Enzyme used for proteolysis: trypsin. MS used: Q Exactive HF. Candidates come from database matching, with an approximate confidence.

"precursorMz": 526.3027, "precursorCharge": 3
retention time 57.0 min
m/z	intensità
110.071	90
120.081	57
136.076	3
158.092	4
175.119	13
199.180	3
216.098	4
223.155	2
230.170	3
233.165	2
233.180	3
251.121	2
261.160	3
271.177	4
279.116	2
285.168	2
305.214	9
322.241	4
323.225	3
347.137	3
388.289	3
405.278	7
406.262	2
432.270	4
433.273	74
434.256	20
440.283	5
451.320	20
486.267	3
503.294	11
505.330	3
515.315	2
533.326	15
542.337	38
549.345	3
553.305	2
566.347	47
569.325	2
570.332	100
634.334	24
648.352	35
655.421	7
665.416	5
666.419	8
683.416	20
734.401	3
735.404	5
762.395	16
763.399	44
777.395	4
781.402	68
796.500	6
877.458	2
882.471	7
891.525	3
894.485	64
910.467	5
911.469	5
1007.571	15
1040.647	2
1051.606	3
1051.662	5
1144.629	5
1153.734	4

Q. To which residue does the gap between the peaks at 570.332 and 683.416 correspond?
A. Delta = 113.084; match: leucine or isoleucine (L/I) (residue mass 113.084).

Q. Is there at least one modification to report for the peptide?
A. Yes. The peptide carries the following: a TMTpro tag on the N-terminus.

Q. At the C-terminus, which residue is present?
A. R (arginine).

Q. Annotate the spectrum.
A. {"y1": 175.119, "y4": 503.294, "y5": 634.334, "y6": 781.402, "y7": 894.485, "y8": 1007.571, "y9": 1144.629, "b1": 433.273, "b2": 570.332, "b3": 683.416, "b4": 796.500, "y1-NH3": 158.092, "y2-NH3": 271.177, "y4-NH3": 486.267, "y6-H2O": 763.399, "y7-NH3": 877.458, "b2-NH3": 553.305, "a1": 405.278, "a2": 542.337, "a3": 655.421, "int(SQ)": 216.098, "int(LF-CO)": 233.165, "int(FM-CO)": 251.121, "int(LF)": 261.160, "int(FM)": 279.116, "int(MSQ)": 347.137, "H immonium": 110.071, "F immonium": 120.081, "cleaved tag": 305.214}

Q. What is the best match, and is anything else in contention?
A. [TMTpro]-QHLLFMSQIR
Reliability: almost certain
Alternative assignments: n/a

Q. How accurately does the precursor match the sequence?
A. Calculation gives m/z 526.3033, hence an error of -1.1 ppm.